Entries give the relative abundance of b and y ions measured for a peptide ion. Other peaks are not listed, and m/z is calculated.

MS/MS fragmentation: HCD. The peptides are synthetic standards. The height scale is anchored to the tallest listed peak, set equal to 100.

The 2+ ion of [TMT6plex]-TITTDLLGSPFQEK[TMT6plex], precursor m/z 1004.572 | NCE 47
m/z 331.218: 100 (b1),
m/z 761.424: 61 (b5),
m/z 376.276: 33 (y1),
m/z 444.302: 30 (b2),
m/z 545.350: 14 (b3),
m/z 505.318: 12 (y2),
m/z 874.508: 9 (b6),
m/z 633.377: 6 (y3),
m/z 877.498: 6 (y5),
m/z 646.397: 5 (b4),
m/z 780.445: 2 (y4),
m/z 987.592: 2 (b7),
m/z 1021.552: 2 (y7),
m/z 1044.614: 2 (b8)

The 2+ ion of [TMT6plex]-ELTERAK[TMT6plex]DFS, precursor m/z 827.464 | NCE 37
m/z 701.409: 100 (b8++),
m/z 359.213: 17 (b1),
m/z 796.440: 14 (y5),
m/z 648.361: 13 (y9++),
m/z 774.943: 9 (b9++),
m/z 472.297: 8 (b2),
m/z 702.387: 8 (b4),
m/z 643.895: 7 (b7++),
m/z 858.488: 7 (b5),
m/z 952.541: 7 (y6),
m/z 1295.716: 7 (y9),
m/z 573.345: 5 (b3),
m/z 476.774: 4 (y6++),
m/z 725.403: 4 (y4),
m/z 1182.632: 4 (y8),
m/z 929.525: 3 (b6),
m/z 1081.584: 2 (y7)

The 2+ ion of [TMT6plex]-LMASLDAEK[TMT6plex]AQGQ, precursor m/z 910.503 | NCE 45
m/z 343.254: 100 (b1),
m/z 474.295: 63 (b2),
m/z 860.475: 42 (b6),
m/z 545.332: 37 (b3),
m/z 632.364: 33 (b4),
m/z 745.448: 9 (b5),
m/z 931.512: 9 (b7),
m/z 1060.555: 7 (b8),
m/z 760.451: 4 (y5),
m/z 960.531: 4 (y7),
m/z 147.076: 3 (y1),
m/z 709.410: 3 (b9++),
m/z 1075.558: 3 (y8),
m/z 204.098: 2 (y2),
m/z 889.494: 2 (y6),
m/z 1188.642: 2 (y9),
m/z 332.156: 1 (y3)

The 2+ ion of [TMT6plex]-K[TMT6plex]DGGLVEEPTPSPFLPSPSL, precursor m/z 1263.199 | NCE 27
m/z 500.271: 100 (y5),
m/z 316.187: 71 (y3),
m/z 1013.567: 66 (b15++),
m/z 957.025: 33 (b14++),
m/z 857.477: 25 (y8),
m/z 1286.736: 22 (b8),
m/z 702.455: 20 (b2),
m/z 613.356: 19 (y6),
m/z 834.964: 17 (b12++),
m/z 1041.562: 15 (y10),
m/z 1105.609: 13 (b17++),
m/z 1484.836: 12 (b10),
m/z 742.922: 11 (b10++),
m/z 1157.693: 9 (b7),
m/z 1028.651: 8 (b6),
m/z 403.219: 7 (y4),
m/z 1239.662: 7 (y12),
m/z 1668.921: 5 (b12),
m/z 587.428: 4 (b1),
m/z 929.582: 4 (b5),
m/z 1062.093: 3 (b16++),
m/z 219.134: 2 (y2),
m/z 883.490: 2 (b13++),
m/z 944.509: 1 (y9),
m/z 1197.651: 1 (b19++),
m/z 1368.705: 1 (y13)

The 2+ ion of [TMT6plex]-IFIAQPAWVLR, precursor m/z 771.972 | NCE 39
m/z 343.254: 100 (b1),
m/z 175.119: 68 (y1),
m/z 490.323: 63 (b2),
m/z 1200.689: 47 (y10),
m/z 802.502: 43 (b5),
m/z 603.407: 34 (b3),
m/z 674.444: 29 (b4),
m/z 741.441: 27 (y6),
m/z 940.536: 26 (y8),
m/z 970.592: 18 (b7),
m/z 1053.620: 17 (y9),
m/z 288.203: 10 (y2),
m/z 869.499: 9 (y7),
m/z 387.271: 8 (y3),
m/z 573.351: 5 (y4),
m/z 1156.672: 4 (b8),
m/z 644.388: 3 (y5),
m/z 1368.824: 3 (b10),
m/z 1255.740: 2 (b9),
m/z 899.555: 1 (b6)

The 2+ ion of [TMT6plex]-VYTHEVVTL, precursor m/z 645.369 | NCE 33
m/z 430.229: 100 (b5++),
m/z 479.763: 54 (b6++),
m/z 365.708: 21 (b4++),
m/z 529.298: 11 (b7++),
m/z 233.150: 6 (y2),
m/z 593.350: 6 (b3),
m/z 859.451: 4 (b5),
m/z 579.821: 3 (b8++),
m/z 730.409: 3 (b4),
m/z 958.520: 2 (b6),
m/z 329.239: 1 (b1),
m/z 492.302: 1 (b2)

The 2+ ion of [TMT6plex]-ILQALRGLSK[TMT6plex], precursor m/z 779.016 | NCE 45
m/z 343.254: 100 (b1),
m/z 584.397: 92 (b3),
m/z 655.434: 72 (b4),
m/z 456.338: 67 (b2),
m/z 633.413: 40 (y4),
m/z 768.518: 34 (b5),
m/z 463.308: 30 (y2),
m/z 376.276: 29 (y1),
m/z 1214.778: 18 (y9),
m/z 924.619: 13 (b6),
m/z 1101.694: 9 (y8),
m/z 576.392: 7 (y3),
m/z 973.636: 7 (y7),
m/z 1181.757: 7 (b9),
m/z 789.514: 5 (y5),
m/z 902.598: 4 (y6),
m/z 462.813: 3 (b6++),
m/z 487.321: 3 (y7++),
m/z 981.641: 3 (b7),
m/z 1094.725: 3 (b8),
m/z 451.803: 2 (y6++),
m/z 491.324: 2 (b7++),
m/z 551.351: 2 (y8++),
m/z 607.893: 2 (y9++),
m/z 395.261: 1 (y5++),
m/z 591.382: 1 (b9++)

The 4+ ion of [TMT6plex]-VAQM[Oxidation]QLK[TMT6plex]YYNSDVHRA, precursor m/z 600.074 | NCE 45
m/z 528.334: 100 (b3),
m/z 400.276: 86 (b2),
m/z 329.239: 50 (b1),
m/z 482.283: 49 (y4),
m/z 383.215: 23 (y3),
m/z 798.385: 19 (y7),
m/z 684.342: 15 (y6),
m/z 675.370: 14 (b4),
m/z 246.156: 13 (y2),
m/z 803.428: 8 (b5),
m/z 192.111: 6 (y3++),
m/z 637.389: 6 (b7++),
m/z 741.389: 6 (y10++),
m/z 961.449: 5 (y8),
m/z 1124.512: 5 (y9),
m/z 241.645: 4 (y4++),
m/z 123.582: 1 (y2++)